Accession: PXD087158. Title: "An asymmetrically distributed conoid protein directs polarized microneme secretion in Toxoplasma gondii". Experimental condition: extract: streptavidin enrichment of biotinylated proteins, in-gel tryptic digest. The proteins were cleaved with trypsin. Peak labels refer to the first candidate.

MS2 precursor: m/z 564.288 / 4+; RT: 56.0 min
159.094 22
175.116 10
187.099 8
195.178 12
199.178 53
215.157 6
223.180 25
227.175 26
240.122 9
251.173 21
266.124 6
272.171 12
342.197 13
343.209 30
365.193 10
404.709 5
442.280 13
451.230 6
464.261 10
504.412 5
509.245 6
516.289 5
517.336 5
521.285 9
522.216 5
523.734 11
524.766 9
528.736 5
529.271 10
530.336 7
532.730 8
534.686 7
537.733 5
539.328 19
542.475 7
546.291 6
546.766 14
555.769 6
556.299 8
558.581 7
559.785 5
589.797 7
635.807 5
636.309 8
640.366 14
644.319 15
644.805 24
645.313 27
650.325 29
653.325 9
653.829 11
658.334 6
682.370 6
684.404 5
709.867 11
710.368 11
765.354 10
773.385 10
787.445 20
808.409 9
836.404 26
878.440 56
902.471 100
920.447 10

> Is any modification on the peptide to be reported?
No.

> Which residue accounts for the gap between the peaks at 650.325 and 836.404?
Measured gap 186.079 versus residue mass 186.079: a match to tryptophan (W).

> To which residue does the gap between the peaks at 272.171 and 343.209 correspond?
The difference is 71.038, which corresponds to alanine (A), residue mass 71.037.

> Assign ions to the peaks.
175.116 y1 +R, 272.171 y2 +P, 343.209 y3 +A, 442.280 y4 +V, 773.385 y7 +EDS, 920.447 y8 +F, 653.325 y11++ +QEK, 709.867 y12++ +I, 266.124 b3 +GAH, 365.193 b4 +V, 464.261 b5 +V, 521.285 b6 +G, 650.325 b7 +E, 836.404 b8 +W, 644.319 y11-H2O++, 808.409 a8, 559.785 precursor-H2O++++, 159.094 Imm-W, 653.829 y11++ isotope, 710.368 y12++ isotope

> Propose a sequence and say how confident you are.
1. GAHVVGEWIQEKFEDSVAPR: very high, 99%

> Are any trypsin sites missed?
Yes, 1: after K12.

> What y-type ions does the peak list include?
y1, y2, y3, y4, y7, y8, y11 and y12.